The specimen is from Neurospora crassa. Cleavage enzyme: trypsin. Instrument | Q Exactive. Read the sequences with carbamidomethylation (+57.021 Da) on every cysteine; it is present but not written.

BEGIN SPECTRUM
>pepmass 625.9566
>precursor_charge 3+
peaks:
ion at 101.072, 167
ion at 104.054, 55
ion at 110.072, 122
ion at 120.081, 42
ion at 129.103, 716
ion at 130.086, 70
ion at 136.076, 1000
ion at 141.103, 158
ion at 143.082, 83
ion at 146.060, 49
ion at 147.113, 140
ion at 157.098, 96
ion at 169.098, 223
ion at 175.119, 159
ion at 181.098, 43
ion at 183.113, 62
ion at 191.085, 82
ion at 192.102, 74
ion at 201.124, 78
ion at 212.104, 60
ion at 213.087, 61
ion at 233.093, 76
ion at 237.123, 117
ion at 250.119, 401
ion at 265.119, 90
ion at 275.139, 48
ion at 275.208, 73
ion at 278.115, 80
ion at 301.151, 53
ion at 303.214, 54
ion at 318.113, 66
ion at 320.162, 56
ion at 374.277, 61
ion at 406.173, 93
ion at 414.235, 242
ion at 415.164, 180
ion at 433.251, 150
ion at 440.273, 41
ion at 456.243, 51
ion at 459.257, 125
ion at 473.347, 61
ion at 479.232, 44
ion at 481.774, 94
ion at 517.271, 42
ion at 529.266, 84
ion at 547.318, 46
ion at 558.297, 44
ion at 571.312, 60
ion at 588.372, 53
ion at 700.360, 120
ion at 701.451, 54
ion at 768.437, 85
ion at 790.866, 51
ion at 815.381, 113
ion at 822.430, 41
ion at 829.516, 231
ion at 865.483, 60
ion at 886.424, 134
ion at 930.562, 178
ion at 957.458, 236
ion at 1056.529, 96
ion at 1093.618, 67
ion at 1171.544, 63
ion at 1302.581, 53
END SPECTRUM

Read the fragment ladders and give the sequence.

A neutral mass of 1874.848 Da follows from the precursor at m/z 625.9566 with charge 3+.

y series | from C-terminus | start H2O + H+ (19.018):
y1 175.119: +156.101 = R
y2 303.214: +128.095 = K
y3 440.273: +137.059 = H
y4 571.312: +131.039 = M
y5 700.360: +129.048 = E
y6 815.381: +115.021 = D
y7 886.424: +71.043 = A
y8 957.458: +71.034 = A
y9 1056.529: +99.071 = V
y10 1171.544: +115.015 = D
y11 1302.581: +131.037 = M
Gap between the last y ion and the whole peptide (MH+): 573.27 = a gap that this step does not resolve

b ions read from the N-terminal end; the starting point is a proton (1.007):
b2 278.115: +277.108 = a gap that fits N + Y (order open)
b3 406.173: +128.058 = Q

From b 406.173, y 1302.581 and the neutral mass: 168.11 = a gap that fits A + P (order open)

Partial sequence: <gap 277.108>Q<gap 168.11>MDVAADEMHKR.

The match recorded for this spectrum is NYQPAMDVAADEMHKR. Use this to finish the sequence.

- NY: calculated 277.106, observed 277.108
- PA: calculated 168.090, observed 168.11
Peptide mass: 1874.840 Da (calculated).

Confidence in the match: 0.99
Labelled peaks: 101.072 = Q immonium, 104.054 = M immonium, 110.072 = H immonium, 136.076 = Y immonium, 175.119 = y(1), 250.119 = a(2), 278.115 = b(2), 303.214 = y(2), 318.113 = int. AMD, 406.173 = b(3), 415.164 = int. PAMD, 440.273 = y(3), 479.232 = y(8)^2, 571.312 = y(4), 700.360 = y(5), 790.866 = y(14)-H2O^2, 815.381 = y(6), 886.424 = y(7), 957.458 = y(8), 1056.529 = y(9), 1171.544 = y(10), 1302.581 = y(11)